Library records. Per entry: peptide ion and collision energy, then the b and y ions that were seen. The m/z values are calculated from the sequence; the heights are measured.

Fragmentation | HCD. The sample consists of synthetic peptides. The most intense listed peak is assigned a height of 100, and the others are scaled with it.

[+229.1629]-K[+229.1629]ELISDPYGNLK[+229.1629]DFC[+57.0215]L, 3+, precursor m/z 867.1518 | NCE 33
292.1326 (I=4) <y2>
358.7390 (I=7) <b2²⁺>
415.2810 (I=10) <b3²⁺>
471.8231 (I=10) <b4²⁺>
515.3391 (I=5) <b5²⁺>
572.8525 (I=100) <b6²⁺>
587.4281 (I=1) <b1>
621.3789 (I=4) <b7²⁺>
702.9106 (I=5) <b8²⁺>
716.4707 (I=1) <b2>
728.3788 (I=4) <y10²⁺>
731.4213 (I=3) <b9²⁺>
788.4427 (I=4) <b10²⁺>
829.5547 (I=1) <b3>
844.9848 (I=1) <b11²⁺>
911.4858 (I=4) <y5>
942.6389 (I=2) <b4>
1024.5698 (I=2) <y6>
1029.6709 (I=1) <b5>
1081.1272 (I=1) <b13²⁺>
1138.6128 (I=2) <y7>
1144.6978 (I=7) <b6>
1195.6343 (I=5) <y8>
1358.6976 (I=1) <y9>
1455.7504 (I=7) <y10>

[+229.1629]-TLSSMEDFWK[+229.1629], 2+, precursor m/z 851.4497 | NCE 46
331.2179 (I=100) <b1>
376.2757 (I=57) <y1>
444.3019 (I=39) <b2>
531.3340 (I=42) <b3>
562.3550 (I=24) <y2>
618.3660 (I=36) <b4>
709.4235 (I=21) <y3>
749.4065 (I=11) <b5>
824.4504 (I=5) <y4>
878.4491 (I=10) <b6>
953.4930 (I=2) <y5>
993.4760 (I=41) <b7>
1084.5334 (I=1) <y6>
1140.5444 (I=2) <b8>
1258.5975 (I=1) <y8>

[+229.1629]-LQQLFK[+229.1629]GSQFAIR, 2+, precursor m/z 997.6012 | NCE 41
175.1190 (I=76) <y1>
343.2543 (I=100) <b1>
471.3128 (I=69) <b2>
599.3714 (I=60) <b3>
634.3671 (I=19) <y5>
680.9213 (I=24) <b8²⁺>
712.4555 (I=52) <b4>
721.3992 (I=14) <y6>
744.9506 (I=25) <b9²⁺>
778.4206 (I=41) <y7>
818.4848 (I=36) <b10²⁺>
854.0034 (I=15) <b11²⁺>
859.5239 (I=25) <b5>
1135.6785 (I=21) <y8>
1282.7469 (I=53) <y9>
1395.8309 (I=30) <y10>
1523.8895 (I=23) <y11>
1651.9481 (I=34) <y12>

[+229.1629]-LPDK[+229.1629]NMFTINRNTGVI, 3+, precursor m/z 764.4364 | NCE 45
132.1019 (I=5) <y1>
231.1703 (I=25) <y2>
343.2543 (I=100) <b1>
440.3070 (I=4) <b2>
456.7996 (I=6) <b4²⁺>
513.8210 (I=22) <b5²⁺>
555.3340 (I=26) <b3>
579.3413 (I=20) <b6²⁺>
652.8755 (I=16) <b7²⁺>
659.3835 (I=5) <y6>
703.3994 (I=16) <b8²⁺>
759.9413 (I=2) <b9²⁺>
773.4265 (I=8) <y7>
816.9628 (I=3) <b10²⁺>
868.9876 (I=4) <y13²⁺>
886.5105 (I=5) <y8>
975.0275 (I=4) <y15²⁺>
987.5582 (I=7) <y9>
1134.6266 (I=7) <y10>
1265.6671 (I=4) <y11>
1379.7100 (I=2) <y12>

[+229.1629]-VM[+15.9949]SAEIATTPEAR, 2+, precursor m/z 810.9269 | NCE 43
175.1190 (I=67) <y1>
246.1561 (I=100) <y2>
329.2386 (I=58) <b1>
375.1987 (I=2) <y3>
472.2514 (I=39) <y4>
476.2740 (I=6) <b2>
563.3060 (I=3) <b3>
573.2991 (I=13) <y5>
634.3431 (I=4) <b4>
674.3468 (I=6) <y6>
745.3839 (I=10) <y7>
763.3857 (I=18) <b5>
858.4680 (I=16) <y8>
876.4698 (I=4) <b6>
947.5070 (I=2) <b7>
987.5106 (I=4) <y9>
1048.5546 (I=1) <b8>
1058.5476 (I=16) <y10>
1145.5797 (I=9) <y11>

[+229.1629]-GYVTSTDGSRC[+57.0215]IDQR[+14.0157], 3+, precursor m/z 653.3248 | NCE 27
189.1346 (I=3) <y1>
317.1932 (I=97) <y2>
450.2550 (I=1) <b2>
503.2484 (I=34) <y8²⁺>
549.3234 (I=1) <b3>
627.3198 (I=1) <b10²⁺>
705.3348 (I=2) <y5>
821.3906 (I=100) <b13²⁺>
885.4199 (I=2) <b14²⁺>
953.4777 (I=11) <b7>

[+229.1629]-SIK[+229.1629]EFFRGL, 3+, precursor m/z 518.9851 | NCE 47
132.1019 (I=17) <y1>
189.1234 (I=11) <y2>
317.2022 (I=39) <b1>
345.2245 (I=11) <y3>
394.2757 (I=32) <b3²⁺>
430.2863 (I=21) <b2>
458.7970 (I=100) <b4²⁺>
492.2929 (I=10) <y4>
532.3312 (I=35) <b5²⁺>
563.3345 (I=6) <y7²⁺>
605.8654 (I=11) <b6²⁺>
619.8766 (I=5) <y8²⁺>
639.3613 (I=24) <y5>
768.4039 (I=12) <y6>
1238.7458 (I=2) <y8>

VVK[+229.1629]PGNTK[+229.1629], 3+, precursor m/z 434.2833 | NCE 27
199.1441 (I=12) <b2>
278.7047 (I=11) <b3²⁺>
296.1868 (I=2) <y3²⁺>
355.7418 (I=3) <b5²⁺>
373.2239 (I=100) <y5²⁺>
376.2757 (I=15) <y1>
412.7632 (I=2) <b6²⁺>
477.3234 (I=15) <y2>
551.8528 (I=59) <y6²⁺>
556.4020 (I=57) <b3>
591.3663 (I=11) <y3>
601.3871 (I=3) <y7²⁺>
648.3878 (I=22) <y4>
745.4406 (I=28) <y5>

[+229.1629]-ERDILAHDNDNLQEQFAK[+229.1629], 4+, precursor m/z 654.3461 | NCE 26
224.1601 (I=2) <y2²⁺>
297.6943 (I=11) <y3²⁺>
315.6741 (I=2) <b3²⁺>
361.7236 (I=5) <y4²⁺>
376.2757 (I=48) <y1>
426.2448 (I=3) <y5²⁺>
428.7581 (I=1) <b5²⁺>
431.8965 (I=1) <b9³⁺>
447.3128 (I=100) <y2>
464.2767 (I=1) <b6²⁺>
470.2388 (I=5) <b10³⁺>
490.2741 (I=4) <y6²⁺>
508.2531 (I=42) <b11³⁺>
532.8062 (I=5) <b7²⁺>
545.9478 (I=37) <b12³⁺>
546.8162 (I=1) <y7²⁺>
588.6340 (I=70) <b13³⁺>
590.3196 (I=11) <b8²⁺>
594.3813 (I=79) <y3>
630.3409 (I=2) <b3>
631.6482 (I=78) <b14³⁺>
647.3411 (I=3) <b9²⁺>
674.3344 (I=70) <b15³⁺>
704.8546 (I=13) <b10²⁺>
722.4398 (I=30) <y4>
747.0362 (I=2) <b17³⁺>
761.8760 (I=34) <b11²⁺>
818.4180 (I=54) <b12²⁺>
851.4824 (I=23) <y5>
882.4473 (I=37) <b13²⁺>
927.5461 (I=1) <b6>
946.9686 (I=25) <b14²⁺>
979.5410 (I=3) <y6>
1010.9979 (I=14) <b15²⁺>

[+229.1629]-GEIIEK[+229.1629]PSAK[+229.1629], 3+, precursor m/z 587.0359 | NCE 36
287.1917 (I=6) <b1>
316.2025 (I=2) <y4²⁺>
376.2757 (I=15) <y1>
416.2343 (I=33) <b2>
447.3128 (I=10) <y2>
494.8314 (I=46) <y5²⁺>
529.3184 (I=25) <b3>
534.3448 (I=10) <y3>
559.3527 (I=20) <y6²⁺>
564.8551 (I=85) <b6²⁺>
613.3815 (I=5) <b7²⁺>
615.8947 (I=25) <y7²⁺>
631.3976 (I=100) <y4>
642.4024 (I=19) <b4>
656.8975 (I=10) <b8²⁺>
672.4368 (I=26) <y8²⁺>
692.4160 (I=12) <b9²⁺>
736.9581 (I=8) <y9²⁺>
771.4450 (I=30) <b5>
988.6555 (I=2) <y5>
1117.6981 (I=3) <y6>
1128.7029 (I=2) <b6>

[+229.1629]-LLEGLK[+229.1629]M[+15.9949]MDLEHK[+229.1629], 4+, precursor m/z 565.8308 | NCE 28
257.1710 (I=100) <y2²⁺>
376.2757 (I=50) <y1>
378.2343 (I=75) <y4²⁺>
513.3347 (I=75) <y2>
556.8758 (I=50) <b6²⁺>
629.0157 (I=25) <b12³⁺>
753.4272 (I=75) <b9²⁺>
874.4905 (I=25) <b11²⁺>